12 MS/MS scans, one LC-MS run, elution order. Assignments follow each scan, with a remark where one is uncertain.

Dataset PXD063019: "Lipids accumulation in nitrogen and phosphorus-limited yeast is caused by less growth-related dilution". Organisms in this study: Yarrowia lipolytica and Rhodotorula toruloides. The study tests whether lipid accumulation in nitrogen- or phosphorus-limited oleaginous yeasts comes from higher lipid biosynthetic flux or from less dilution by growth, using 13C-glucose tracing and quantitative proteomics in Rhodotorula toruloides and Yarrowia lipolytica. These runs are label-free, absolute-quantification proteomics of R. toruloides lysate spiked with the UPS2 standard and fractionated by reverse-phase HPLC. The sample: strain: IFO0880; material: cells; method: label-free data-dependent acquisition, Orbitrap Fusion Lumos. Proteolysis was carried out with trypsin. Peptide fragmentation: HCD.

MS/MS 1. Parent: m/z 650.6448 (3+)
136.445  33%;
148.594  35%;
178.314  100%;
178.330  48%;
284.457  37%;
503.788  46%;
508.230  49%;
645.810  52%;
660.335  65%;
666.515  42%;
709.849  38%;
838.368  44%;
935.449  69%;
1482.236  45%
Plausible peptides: unassigned

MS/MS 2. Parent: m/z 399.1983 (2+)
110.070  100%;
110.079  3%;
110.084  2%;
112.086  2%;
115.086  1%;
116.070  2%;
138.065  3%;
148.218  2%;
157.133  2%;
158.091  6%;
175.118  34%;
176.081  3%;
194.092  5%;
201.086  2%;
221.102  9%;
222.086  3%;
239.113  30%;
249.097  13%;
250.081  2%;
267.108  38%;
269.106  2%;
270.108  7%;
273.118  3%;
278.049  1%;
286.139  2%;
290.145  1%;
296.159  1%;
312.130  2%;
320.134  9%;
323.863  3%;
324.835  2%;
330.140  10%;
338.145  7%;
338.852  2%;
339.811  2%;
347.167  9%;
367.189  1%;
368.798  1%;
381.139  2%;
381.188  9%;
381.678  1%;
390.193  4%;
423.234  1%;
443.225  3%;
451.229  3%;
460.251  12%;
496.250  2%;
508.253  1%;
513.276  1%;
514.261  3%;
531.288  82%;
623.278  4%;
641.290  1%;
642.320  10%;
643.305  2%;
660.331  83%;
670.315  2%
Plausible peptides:
#1 HEAIGDR	very strong
PTMs: none
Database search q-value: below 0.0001
Stretches of unproven order: none
Peak labels:
m/z 110.07: imm(H)
m/z 112.09: imm(R-NH3)
m/z 158.09: y1-NH3
m/z 175.12: y1
m/z 201.09: int(EA)
m/z 239.11: a2
m/z 249.10: b2-H2O
m/z 267.11: b2
m/z 273.12: y2-NH3
m/z 286.14: int(IGD)
m/z 290.15: y2
m/z 320.13: b3-H2O
m/z 330.14: y3-NH3
m/z 338.15: b3
m/z 347.17: y3
m/z 390.19: precursor-H2O++
m/z 423.23: a4
m/z 443.23: y4-NH3
m/z 451.23: b4
m/z 460.25: y4
m/z 508.25: b5
m/z 513.28: y5-H2O
m/z 514.26: y5-NH3
m/z 531.29: y5
m/z 623.28: b6
m/z 642.32: y6-H2O
m/z 643.31: y6-NH3
m/z 660.33: y6

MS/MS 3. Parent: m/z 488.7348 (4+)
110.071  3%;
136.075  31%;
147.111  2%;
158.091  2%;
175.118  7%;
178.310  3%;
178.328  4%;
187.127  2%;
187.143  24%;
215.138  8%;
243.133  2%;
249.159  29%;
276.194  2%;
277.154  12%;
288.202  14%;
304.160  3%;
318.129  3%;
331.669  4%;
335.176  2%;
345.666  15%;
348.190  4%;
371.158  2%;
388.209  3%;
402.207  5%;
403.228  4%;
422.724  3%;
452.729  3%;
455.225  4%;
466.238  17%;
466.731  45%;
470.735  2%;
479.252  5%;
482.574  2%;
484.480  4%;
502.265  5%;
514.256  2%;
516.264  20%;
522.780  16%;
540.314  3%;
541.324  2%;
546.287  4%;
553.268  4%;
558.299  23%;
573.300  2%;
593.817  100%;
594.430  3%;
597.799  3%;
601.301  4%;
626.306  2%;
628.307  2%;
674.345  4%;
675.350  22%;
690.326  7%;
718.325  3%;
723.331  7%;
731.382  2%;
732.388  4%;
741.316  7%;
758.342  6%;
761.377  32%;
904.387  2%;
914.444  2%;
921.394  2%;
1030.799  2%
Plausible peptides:
#1 RHMQHIEVYGSD[-18.0106]NDLR	weak
#2 RHMQHIEVYGS[-18.0106]DNDLR	weak
Peak labels (first sequence):
m/z 110.07: imm(H)
m/z 136.08: imm(Y)
m/z 158.09: y1-NH3
m/z 175.12: y1
m/z 288.20: y2
m/z 345.67: b5++
m/z 371.16: y7-NH3++
m/z 402.21: b6++
m/z 403.23: y3
m/z 466.73: b7++
m/z 484.48: precursor-NH3++++
m/z 516.26: b8++
m/z 553.27: b4
m/z 597.80: b9++
m/z 626.31: b10++
m/z 690.33: b5
m/z 718.33: b12++
m/z 741.32: y7-NH3
m/z 758.34: y7
m/z 904.39: y8-NH3
m/z 914.44: b7-H2O
m/z 921.39: y8

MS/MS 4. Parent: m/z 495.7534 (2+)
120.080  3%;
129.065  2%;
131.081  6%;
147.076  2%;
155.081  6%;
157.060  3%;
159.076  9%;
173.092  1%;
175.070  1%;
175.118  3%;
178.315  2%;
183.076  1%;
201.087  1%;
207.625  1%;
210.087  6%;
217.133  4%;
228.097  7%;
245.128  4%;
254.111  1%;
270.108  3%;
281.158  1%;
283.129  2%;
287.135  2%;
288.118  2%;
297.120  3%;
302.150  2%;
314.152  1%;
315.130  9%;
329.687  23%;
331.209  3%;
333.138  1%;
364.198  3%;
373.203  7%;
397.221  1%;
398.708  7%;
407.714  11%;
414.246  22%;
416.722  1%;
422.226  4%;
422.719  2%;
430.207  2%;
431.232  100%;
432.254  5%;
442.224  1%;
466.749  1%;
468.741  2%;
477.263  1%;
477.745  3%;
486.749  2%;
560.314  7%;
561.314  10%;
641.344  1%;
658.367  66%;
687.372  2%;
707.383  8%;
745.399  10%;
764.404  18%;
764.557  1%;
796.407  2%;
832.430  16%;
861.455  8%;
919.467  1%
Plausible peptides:
#1 ASSSPFPAAR	very strong
PTMs: none
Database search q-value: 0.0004
Stretches of unproven order: P7-A9
Peak labels:
m/z 120.08: imm(F)
m/z 131.08: a2
m/z 147.08: int(SS-CO)
m/z 157.06: int(SS-H2O)
m/z 159.08: b2
m/z 175.07: int(SS)
m/z 175.12: y1
m/z 217.13: int(PF-CO)
m/z 228.10: b3-H2O
m/z 245.13: int(PF)
m/z 281.16: y5++
m/z 315.13: b4-H2O
m/z 329.69: y6++
m/z 333.14: b4
m/z 364.20: y7-H2O++
m/z 373.20: y7++
m/z 397.22: y4-NH3
m/z 407.71: y8-H2O++
m/z 414.25: y4
m/z 416.72: y8++
m/z 486.75: precursor-H2O++
m/z 561.31: y5
m/z 641.34: y6-NH3
m/z 658.37: y6
m/z 745.40: y7
m/z 832.43: y8
m/z 919.47: y9

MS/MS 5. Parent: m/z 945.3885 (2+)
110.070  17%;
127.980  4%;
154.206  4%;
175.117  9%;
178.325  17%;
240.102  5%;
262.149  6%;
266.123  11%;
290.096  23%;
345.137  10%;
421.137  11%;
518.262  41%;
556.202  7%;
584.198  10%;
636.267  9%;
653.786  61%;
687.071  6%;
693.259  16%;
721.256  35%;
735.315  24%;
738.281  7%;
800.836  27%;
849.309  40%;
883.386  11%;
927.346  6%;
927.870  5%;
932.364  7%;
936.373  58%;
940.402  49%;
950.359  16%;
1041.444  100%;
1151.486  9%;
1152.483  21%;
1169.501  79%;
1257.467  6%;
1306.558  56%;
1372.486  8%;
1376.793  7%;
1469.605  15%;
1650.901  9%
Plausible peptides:
#1 SSDMYHQTGSYDANASR	very strong
PTMs: none
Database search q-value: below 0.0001
Stretches of unproven order: S1-D3, S10-Y11, A13-A15
Peak labels:
m/z 110.07: imm(H)
m/z 175.12: y1
m/z 262.15: y2
m/z 266.12: int(HQ)
m/z 290.10: b3
m/z 421.14: b4
m/z 518.26: y5
m/z 556.20: a5
m/z 584.20: b5
m/z 653.79: y12++
m/z 693.26: a6
m/z 721.26: b6
m/z 735.32: y13++
m/z 800.84: y14++
m/z 849.31: b7
m/z 883.39: y8
m/z 936.37: precursor-H2O++
m/z 940.40: y9
m/z 950.36: b8
m/z 1041.44: y10
m/z 1151.49: y11-H2O
m/z 1152.48: y11-NH3
m/z 1169.50: y11
m/z 1257.47: b11
m/z 1306.56: y12
m/z 1372.49: b12
m/z 1469.61: y13

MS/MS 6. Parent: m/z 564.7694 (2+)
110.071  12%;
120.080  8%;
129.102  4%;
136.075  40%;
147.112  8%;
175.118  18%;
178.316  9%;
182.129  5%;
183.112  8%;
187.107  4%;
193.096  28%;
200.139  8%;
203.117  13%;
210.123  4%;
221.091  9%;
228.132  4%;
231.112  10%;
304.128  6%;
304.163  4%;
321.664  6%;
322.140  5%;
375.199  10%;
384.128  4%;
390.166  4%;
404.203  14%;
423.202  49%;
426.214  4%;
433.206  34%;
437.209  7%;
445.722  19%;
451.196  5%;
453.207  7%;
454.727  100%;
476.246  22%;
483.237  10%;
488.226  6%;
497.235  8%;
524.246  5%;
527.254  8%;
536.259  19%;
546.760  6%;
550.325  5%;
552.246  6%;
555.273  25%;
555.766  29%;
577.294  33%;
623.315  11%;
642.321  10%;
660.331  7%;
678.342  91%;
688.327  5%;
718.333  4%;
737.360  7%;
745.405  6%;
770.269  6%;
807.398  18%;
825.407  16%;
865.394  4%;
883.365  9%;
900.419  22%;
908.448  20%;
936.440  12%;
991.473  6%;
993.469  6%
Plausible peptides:
#1 GYTFT[-18.0106]TTAER	weak
#2 GYT[-18.0106]FTTTAER	very weak
Peak labels (first sequence):
m/z 120.08: imm(F)
m/z 136.08: imm(Y)
m/z 175.12: y1
m/z 193.10: a2
m/z 203.12: int(FT[-18.0106]-CO)
m/z 221.09: b2
m/z 231.11: int(FT[-18.0106])
m/z 304.13: b3-H2O
m/z 304.16: y2
m/z 321.66: y6-H2O++
m/z 322.14: b3
m/z 375.20: y3
m/z 404.20: y7++
m/z 433.21: int(TFT[-18.0106]T)
m/z 445.72: y8-H2O++
m/z 451.20: b4-H2O
m/z 454.73: y8++
m/z 476.25: y4
m/z 524.25: a5
m/z 527.25: y9-H2O++
m/z 536.26: y9++
m/z 552.25: b5
m/z 555.77: precursor-H2O++
m/z 577.29: y5
m/z 642.32: y6-H2O
m/z 660.33: y6
m/z 807.40: y7
m/z 908.45: y8

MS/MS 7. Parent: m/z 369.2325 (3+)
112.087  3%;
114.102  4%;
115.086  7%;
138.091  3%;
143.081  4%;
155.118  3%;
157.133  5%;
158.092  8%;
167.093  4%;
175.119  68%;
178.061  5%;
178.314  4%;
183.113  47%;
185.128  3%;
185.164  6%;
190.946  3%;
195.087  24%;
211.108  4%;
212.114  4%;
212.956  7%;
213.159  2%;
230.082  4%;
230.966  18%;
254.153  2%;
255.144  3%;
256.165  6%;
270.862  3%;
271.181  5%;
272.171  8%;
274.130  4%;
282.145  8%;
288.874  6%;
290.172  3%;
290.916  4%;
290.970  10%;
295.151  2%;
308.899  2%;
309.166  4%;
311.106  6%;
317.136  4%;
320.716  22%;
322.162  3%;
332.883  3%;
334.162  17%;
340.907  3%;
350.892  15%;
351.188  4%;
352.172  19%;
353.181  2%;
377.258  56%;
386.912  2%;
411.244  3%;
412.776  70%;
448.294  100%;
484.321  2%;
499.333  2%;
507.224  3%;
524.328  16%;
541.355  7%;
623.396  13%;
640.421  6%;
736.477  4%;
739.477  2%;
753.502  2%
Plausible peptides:
#1 [-18.0106]-EVAALVLRPR	moderate
Peak labels:
m/z 112.09: imm(R-NH3)
m/z 115.09: int(AA-CO)
m/z 143.08: int(AA)
m/z 157.13: int(AL-CO)
m/z 158.09: y1-NH3
m/z 175.12: y1
m/z 183.11: a2
m/z 185.13: int(AL)
m/z 185.16: int(LV-CO)
m/z 211.11: b2
m/z 213.16: int(LV)
m/z 254.15: a3
m/z 255.14: y2-NH3
m/z 256.17: int(AAL)
m/z 271.18: y4++
m/z 272.17: y2
m/z 282.15: b3
m/z 320.72: y5++
m/z 353.18: b4
m/z 377.26: y6++
m/z 411.24: y3-NH3
m/z 412.78: y7++
m/z 448.29: y8++
m/z 524.33: y4-NH3
m/z 541.36: y4
m/z 623.40: y5-NH3
m/z 640.42: y5
m/z 736.48: y6-NH3
m/z 753.50: y6

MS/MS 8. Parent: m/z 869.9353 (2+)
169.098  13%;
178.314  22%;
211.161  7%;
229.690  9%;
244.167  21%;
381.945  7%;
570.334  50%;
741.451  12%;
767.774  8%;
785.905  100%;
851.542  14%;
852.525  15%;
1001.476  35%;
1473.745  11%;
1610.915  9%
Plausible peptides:
#1 PAPPAGEVTSFDPGTAPK	weak
Peak labels:
m/z 169.10: b2
m/z 244.17: y2
m/z 570.33: y6
m/z 785.91: y16++
m/z 1473.75: y15

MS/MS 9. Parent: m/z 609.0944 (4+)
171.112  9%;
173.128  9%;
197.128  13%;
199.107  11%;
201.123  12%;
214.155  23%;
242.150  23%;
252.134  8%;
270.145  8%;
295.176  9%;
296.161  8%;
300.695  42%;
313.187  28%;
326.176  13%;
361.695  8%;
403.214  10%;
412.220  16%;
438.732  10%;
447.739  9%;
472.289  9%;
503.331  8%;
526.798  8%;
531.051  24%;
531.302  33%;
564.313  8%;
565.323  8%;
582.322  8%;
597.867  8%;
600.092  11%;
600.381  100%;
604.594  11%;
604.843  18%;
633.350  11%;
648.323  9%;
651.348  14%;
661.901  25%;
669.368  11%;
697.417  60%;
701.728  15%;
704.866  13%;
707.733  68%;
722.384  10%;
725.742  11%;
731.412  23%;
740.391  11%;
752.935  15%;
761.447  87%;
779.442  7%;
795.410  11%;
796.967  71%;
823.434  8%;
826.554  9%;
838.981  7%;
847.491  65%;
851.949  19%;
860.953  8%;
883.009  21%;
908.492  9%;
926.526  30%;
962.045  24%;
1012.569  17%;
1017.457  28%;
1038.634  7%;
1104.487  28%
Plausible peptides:
#1 QLAPTASATAQAQRPDLLPSLRK	very strong
PTMs: none
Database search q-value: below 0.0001
Stretches of unproven order: Q1-L2, P15-D16, S20-K23
Peak labels:
m/z 171.11: int(PT-CO)
m/z 173.13: int(SL-CO)
m/z 199.11: int(PT)
m/z 201.12: int(SL)
m/z 214.16: a2
m/z 242.15: b2
m/z 252.13: int(APT-H2O)
m/z 270.15: int(APT)
m/z 295.18: b3-H2O
m/z 296.16: b3-NH3
m/z 300.70: y5++
m/z 313.19: b3
m/z 503.33: y4
m/z 531.05: y20++++
m/z 531.30: y20++++ 13C
m/z 564.31: b6-H2O
m/z 582.32: b6
m/z 597.87: y10++
m/z 600.38: y5
m/z 604.59: precursor-H2O++++
m/z 604.84: precursor-NH3++++
m/z 651.35: b7-H2O
m/z 661.90: y11++
m/z 697.42: y12++
m/z 707.73: y20+++
m/z 722.38: b8-H2O
m/z 731.41: y21+++
m/z 740.39: b8
m/z 752.94: y13-NH3++
m/z 761.45: y13++
m/z 795.41: b16-H2O++
m/z 796.97: y14++
m/z 823.43: b9-H2O
m/z 826.55: y7
m/z 838.98: y15-NH3++
m/z 847.49: y15++
m/z 851.95: b17-H2O++
m/z 860.95: b17++
m/z 883.01: y16++
m/z 908.49: b18-H2O++
m/z 926.53: y17++
m/z 962.05: y18++
m/z 1012.57: y19++
m/z 1038.63: y9

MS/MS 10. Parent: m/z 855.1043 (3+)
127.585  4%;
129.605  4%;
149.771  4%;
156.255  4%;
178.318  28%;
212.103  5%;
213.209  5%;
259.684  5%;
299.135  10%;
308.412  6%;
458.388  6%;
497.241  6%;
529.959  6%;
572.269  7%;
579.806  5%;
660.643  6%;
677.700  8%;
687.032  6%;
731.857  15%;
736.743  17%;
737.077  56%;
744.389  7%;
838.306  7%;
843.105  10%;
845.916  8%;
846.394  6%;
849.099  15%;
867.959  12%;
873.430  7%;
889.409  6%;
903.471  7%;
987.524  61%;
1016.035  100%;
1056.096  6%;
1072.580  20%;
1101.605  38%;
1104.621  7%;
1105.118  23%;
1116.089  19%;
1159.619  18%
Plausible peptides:
#1 SGTSSLGPAAAHGRPDPFAGVTSPGLR	strong
PTMs: none
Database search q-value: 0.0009
Stretches of unproven order: S1-T3, P8-A9, A11-D16, P17-R27
Peak labels:
m/z 572.27: b7-H2O
m/z 731.86: b16++
m/z 849.10: precursor-H2O+++
m/z 867.96: y17++
m/z 903.47: y18++
m/z 987.52: y20++
m/z 1016.04: y21++
m/z 1072.58: y22++
m/z 1101.61: y11
m/z 1116.09: y23++
m/z 1159.62: y24++

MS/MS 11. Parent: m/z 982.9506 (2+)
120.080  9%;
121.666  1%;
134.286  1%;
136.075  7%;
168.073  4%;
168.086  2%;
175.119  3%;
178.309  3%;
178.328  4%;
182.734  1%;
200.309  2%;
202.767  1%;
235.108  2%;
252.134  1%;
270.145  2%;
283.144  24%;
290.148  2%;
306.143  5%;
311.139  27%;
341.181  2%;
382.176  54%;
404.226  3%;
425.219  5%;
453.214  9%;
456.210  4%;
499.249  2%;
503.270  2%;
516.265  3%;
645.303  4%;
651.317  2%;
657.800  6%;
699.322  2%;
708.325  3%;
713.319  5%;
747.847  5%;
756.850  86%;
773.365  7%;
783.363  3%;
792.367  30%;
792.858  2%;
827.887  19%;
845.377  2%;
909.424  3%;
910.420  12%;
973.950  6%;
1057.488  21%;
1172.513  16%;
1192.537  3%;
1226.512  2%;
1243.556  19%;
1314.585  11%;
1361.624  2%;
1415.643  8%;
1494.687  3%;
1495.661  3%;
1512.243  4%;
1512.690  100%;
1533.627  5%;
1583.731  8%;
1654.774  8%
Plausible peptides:
#1 FYAAPTAADFHQEC[+125.0477]IR	very strong
PTMs: N-ethylmaleimide on C14
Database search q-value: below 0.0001
Stretches of unproven order: C14-I15
Peak labels:
m/z 120.08: imm(F)
m/z 136.08: imm(Y)
m/z 175.12: y1
m/z 235.11: int(YA)
m/z 252.13: int(APT-H2O)
m/z 270.15: int(APT)
m/z 283.14: a2
m/z 306.14: int(YAA)
m/z 311.14: b2
m/z 341.18: int(AAPT)
m/z 382.18: b3
m/z 425.22: a4
m/z 453.21: b4
m/z 456.21: int(PTAAD)
m/z 516.27: y3
m/z 645.30: y4
m/z 651.32: b6
m/z 657.80: y10++
m/z 699.32: y11-H2O++
m/z 708.33: y11++
m/z 747.85: y12-H2O++
m/z 756.85: y12++
m/z 773.37: y5
m/z 783.36: y13-H2O++
m/z 792.37: y13++
m/z 827.89: y14++
m/z 909.42: y15++
m/z 910.42: y6
m/z 973.95: precursor-H2O++
m/z 1057.49: y7
m/z 1172.51: y8
m/z 1192.54: b11
m/z 1243.56: y9
m/z 1314.59: y10
m/z 1415.64: y11
m/z 1494.69: y12-H2O
m/z 1495.66: y12-NH3
m/z 1512.69: y12
m/z 1583.73: y13
m/z 1654.77: y14

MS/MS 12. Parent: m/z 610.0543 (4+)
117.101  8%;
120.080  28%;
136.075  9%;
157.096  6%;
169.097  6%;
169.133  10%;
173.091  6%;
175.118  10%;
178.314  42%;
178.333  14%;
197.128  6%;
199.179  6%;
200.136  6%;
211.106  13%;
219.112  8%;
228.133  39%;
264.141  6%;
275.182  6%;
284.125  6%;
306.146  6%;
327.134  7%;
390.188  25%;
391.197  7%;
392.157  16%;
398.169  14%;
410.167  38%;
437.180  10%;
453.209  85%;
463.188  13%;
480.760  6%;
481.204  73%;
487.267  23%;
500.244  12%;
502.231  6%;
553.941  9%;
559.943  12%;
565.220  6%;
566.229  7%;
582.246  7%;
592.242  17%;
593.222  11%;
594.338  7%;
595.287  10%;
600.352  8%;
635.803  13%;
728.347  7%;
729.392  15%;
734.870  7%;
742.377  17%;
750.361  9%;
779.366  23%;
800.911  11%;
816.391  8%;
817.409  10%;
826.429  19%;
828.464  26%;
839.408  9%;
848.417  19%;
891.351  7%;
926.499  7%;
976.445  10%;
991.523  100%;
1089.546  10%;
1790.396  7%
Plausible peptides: not identified